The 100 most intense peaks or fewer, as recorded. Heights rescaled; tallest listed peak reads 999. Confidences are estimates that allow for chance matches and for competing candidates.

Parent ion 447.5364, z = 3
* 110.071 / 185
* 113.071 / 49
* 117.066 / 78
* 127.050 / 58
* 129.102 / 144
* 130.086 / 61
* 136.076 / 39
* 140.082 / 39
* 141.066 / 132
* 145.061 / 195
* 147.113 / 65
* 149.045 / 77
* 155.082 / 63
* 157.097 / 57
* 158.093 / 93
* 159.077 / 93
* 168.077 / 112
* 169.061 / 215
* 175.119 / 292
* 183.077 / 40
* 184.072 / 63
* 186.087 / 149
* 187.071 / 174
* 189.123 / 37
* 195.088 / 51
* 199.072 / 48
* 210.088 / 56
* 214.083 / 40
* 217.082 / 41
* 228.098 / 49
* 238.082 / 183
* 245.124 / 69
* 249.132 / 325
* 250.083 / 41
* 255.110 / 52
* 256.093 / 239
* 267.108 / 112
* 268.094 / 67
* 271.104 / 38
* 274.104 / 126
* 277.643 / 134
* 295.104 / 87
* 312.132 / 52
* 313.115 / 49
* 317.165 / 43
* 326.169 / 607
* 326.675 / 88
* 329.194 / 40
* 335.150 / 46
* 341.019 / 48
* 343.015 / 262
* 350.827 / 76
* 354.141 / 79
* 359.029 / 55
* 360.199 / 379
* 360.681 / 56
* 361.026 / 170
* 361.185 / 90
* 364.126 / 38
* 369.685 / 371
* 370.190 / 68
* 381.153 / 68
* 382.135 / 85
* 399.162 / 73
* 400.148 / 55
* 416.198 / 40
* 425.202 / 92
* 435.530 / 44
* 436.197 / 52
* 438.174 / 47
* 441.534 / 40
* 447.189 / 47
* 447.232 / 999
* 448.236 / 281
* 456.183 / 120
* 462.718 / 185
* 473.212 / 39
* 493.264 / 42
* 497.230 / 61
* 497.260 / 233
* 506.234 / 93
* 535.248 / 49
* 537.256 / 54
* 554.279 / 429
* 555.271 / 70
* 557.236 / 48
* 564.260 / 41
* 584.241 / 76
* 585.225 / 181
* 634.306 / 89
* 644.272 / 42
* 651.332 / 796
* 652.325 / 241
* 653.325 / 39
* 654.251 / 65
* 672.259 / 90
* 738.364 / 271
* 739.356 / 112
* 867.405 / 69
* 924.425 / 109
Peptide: QGSGSGQ(+0.98)SPGHGQR [secure, 99%]
Modified residues: deamidation on Q7
Elemental formula: C51H81N21O22
Calculated monoisotopic mass: 1339.5865 Da
Mass error: +0.6 ppm
Species: Homo sapiens
Fragment assignments: y1 175.12, y3 360.20, y4 497.26, y4++ 249.13, y5 554.28, y5++ 277.64, y6 651.33, y6++ 326.17, y7 738.36, y7++ 369.69, y8 867.41, y9 924.43, y9++ 462.72, y10++ 506.23, b2 186.09, y5-NH3 537.26, y6-NH3 634.31, y7-H2O++ 360.68, y8-H2O++ 425.20, y10-H2O++ 497.23, b2-H2O 168.08, b2-NH3 169.06, b3-H2O 255.11, b3-NH3 256.09, b4-H2O 312.13, b4-NH3 313.12, b5-H2O 399.16, b5-NH3 400.15, b6-H2O 456.18, b7-H2O 585.23, b8-H2O 672.26, a2 158.09, a3 245.12, prec-H2O+++ 441.53, internal GS-CO 117.07, internal GS-H2O 127.05, internal GS 145.06, internal PG 155.08, internal GQ(+0.98)-CO 159.08, internal GQ(+0.98) 187.07, internal GH 195.09, internal Q(+0.98)S-H2O 199.07, internal Q(+0.98)S 217.08, internal SGQ(+0.98) 274.10, immonium H 110.07, y6++ isotope 326.68, y7++ isotope 370.19

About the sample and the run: Species: Homo sapiens. Protease used: trypsin. Ions fragmented via HCD.